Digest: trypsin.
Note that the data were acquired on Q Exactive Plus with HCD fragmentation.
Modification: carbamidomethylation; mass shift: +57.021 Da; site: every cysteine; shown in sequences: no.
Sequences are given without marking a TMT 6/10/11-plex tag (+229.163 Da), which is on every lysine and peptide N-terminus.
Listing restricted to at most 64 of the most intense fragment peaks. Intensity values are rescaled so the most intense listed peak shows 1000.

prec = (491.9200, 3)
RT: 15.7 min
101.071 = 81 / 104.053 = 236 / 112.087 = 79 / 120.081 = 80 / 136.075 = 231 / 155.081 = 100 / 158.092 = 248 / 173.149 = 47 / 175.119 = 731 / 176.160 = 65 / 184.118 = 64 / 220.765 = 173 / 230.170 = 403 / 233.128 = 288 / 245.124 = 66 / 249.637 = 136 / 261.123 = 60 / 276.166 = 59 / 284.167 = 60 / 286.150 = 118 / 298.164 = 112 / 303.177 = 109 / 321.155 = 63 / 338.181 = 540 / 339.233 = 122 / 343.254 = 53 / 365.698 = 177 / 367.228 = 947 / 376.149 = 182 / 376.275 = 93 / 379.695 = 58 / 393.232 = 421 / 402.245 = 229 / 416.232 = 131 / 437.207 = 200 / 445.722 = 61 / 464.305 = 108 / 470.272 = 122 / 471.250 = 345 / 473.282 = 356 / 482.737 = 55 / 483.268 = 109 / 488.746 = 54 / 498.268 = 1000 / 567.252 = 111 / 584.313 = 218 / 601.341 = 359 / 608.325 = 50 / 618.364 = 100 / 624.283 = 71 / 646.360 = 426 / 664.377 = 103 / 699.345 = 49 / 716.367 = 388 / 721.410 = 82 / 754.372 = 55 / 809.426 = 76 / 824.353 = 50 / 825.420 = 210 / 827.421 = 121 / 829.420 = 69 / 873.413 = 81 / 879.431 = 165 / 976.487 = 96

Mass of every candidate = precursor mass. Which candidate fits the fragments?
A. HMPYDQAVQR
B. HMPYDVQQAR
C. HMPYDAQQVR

HMPYDQAVQR, labeled A. A count of matched b and y ions gives 17 for A, 14 for B and 15 for C.

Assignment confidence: near certain
Peak annotations: 101.071 = imm Q | 104.053 = imm M | 112.087 = imm R-NH3 | 136.075 = imm Y | 158.092 = y1-NH3 | 175.119 = y1 | 184.118 = b1++ | 230.170 = intact tag | 233.128 = int PY-CO | 249.637 = b2++ | 261.123 = int PY | 286.150 = y2-NH3 | 298.164 = b3++ | 303.177 = y2 | 339.233 = a1 | 367.228 = b1 | 376.149 = int PYD | 379.695 = b4++ | 402.245 = y3 | 437.207 = b5++ | 470.272 = a2 | 473.282 = y4 | 488.746 = y8++ | 498.268 = b2 | 584.313 = y5-NH3 | 601.341 = y5 | 699.345 = y6-NH3 | 716.367 = y6 | 873.413 = b5 | 879.431 = y7 | 976.487 = y8